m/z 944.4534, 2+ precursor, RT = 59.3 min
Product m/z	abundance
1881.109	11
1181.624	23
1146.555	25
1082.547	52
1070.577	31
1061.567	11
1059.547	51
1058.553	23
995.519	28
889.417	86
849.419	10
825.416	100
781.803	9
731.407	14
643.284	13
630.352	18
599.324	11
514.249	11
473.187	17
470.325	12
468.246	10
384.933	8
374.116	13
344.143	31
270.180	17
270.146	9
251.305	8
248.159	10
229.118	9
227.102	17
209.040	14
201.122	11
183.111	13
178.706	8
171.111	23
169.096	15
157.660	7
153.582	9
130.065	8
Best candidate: AVVEDEVSGLPEAAQM(ox)AR, probability 90%
Elemental formula: C78H130N22O30S
Precursor mass error: -6.4 ppm
Intensity explained: 56%
Backbone bonds with an ion: 6 of 17
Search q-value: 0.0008
Source protein: Peptidase U62 (pmbA, A0A0K2GA68)
Position in protein: 102-119
Species: Nitrospira moscoviensis
Measured neutral mass: 1886.892 Da
Peak identities: 889.417 (y8) | 1146.555 (y11 +SGL) | 171.111 (b2 +AV) | 270.180 (b3 +V) | 514.249 (b5 +ED) | 643.284 (b6 +E) | 599.324 (y6-CH4SO) | 825.416 (y8-CH4SO) | 995.519 (y10-CH4SO) | 1082.547 (y11-CH4SO) | 1181.624 (y12-CH4SO) | 344.143 (internal VED) | 374.116 (internal EDE) | 473.187 (internal VEDE)

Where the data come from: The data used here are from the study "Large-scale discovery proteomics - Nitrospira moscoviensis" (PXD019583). Material from Nitrospira moscoviensis was analysed. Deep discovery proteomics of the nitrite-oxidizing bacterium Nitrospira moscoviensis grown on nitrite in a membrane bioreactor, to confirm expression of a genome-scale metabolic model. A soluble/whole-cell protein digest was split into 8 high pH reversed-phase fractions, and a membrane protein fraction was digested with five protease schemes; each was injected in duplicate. The sample: run type: fraction series; strain: M-1; genome: NZ_CP011801.1; material: cells; medium: NOB mineral salts medium with nitrite; setting: membrane bioreactor, steady state; extract: soluble protein fraction, high pH reversed-phase fractionated; fraction: high pH fraction 2. Protease: trypsin. What were the spectra measured on? Q Exactive.